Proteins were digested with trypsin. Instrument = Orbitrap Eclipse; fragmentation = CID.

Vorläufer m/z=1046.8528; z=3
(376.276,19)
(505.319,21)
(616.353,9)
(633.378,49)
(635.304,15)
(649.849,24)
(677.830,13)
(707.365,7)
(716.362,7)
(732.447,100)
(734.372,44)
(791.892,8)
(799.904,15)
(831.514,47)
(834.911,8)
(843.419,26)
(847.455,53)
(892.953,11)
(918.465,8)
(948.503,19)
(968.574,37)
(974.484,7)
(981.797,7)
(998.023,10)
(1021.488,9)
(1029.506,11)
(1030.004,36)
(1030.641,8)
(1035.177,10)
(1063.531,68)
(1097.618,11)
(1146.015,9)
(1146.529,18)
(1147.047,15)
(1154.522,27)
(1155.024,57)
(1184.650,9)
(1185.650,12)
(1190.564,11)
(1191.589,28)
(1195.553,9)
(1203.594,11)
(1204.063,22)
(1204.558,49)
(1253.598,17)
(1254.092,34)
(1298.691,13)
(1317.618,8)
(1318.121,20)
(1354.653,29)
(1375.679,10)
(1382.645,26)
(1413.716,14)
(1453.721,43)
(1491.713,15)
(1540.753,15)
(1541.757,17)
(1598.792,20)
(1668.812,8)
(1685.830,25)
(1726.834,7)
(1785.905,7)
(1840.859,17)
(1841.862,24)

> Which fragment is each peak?
- 376.28: y1
- 505.32: y2
- 633.38: y3
- 732.45: y4
- 831.51: y5
- 968.57: y6
- 1097.62: y7
- 1184.65: y8
- 1298.69: y9
- 649.85: y9++
- 1413.72: y10
- 707.37: y10++
- 1598.79: y12
- 799.90: y12++
- 1685.83: y13
- 843.42: y13++
- 892.95: y14++
- 974.48: y15++
- 635.30: b4
- 734.37: b5
- 847.46: b6
- 948.50: b7
- 1063.53: b8
- 1191.59: b9
- 1354.65: b10
- 1453.72: b11
- 1540.75: b12
- 1840.86: b15
- 1154.52: b19++
- 1204.06: b20++
- 1253.60: b21++
- 1317.62: b22++
- 616.35: y3-NH3
- 1668.81: y13-NH3
- 834.91: y13-NH3++
- 1029.51: y16-H2O++
- 1030.00: y16-NH3++
- 716.36: b5-H2O
- 1146.02: b19-NH3++
- 1195.55: b20-NH3++
- 1155.02: b19++ iso1
- 1185.65: y8 iso1
- 1204.56: b20++ iso1
- 1254.09: b21++ iso1
- 1318.12: b22++ iso1
- 1541.76: b12 iso1
- 1841.86: b15 iso1

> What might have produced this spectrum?
- (+229.16)-C(+57.02)GSTVITDQYVSGQDNSEHVVQEK(+229.16)	0.99

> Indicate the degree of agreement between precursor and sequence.
Taking 1046.8520 as the calculated m/z, the error equals +0.8 ppm.

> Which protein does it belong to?
DNA/RNA-binding protein ALBA1 (ALBA1, Q8IAX8), residues 72 to 95.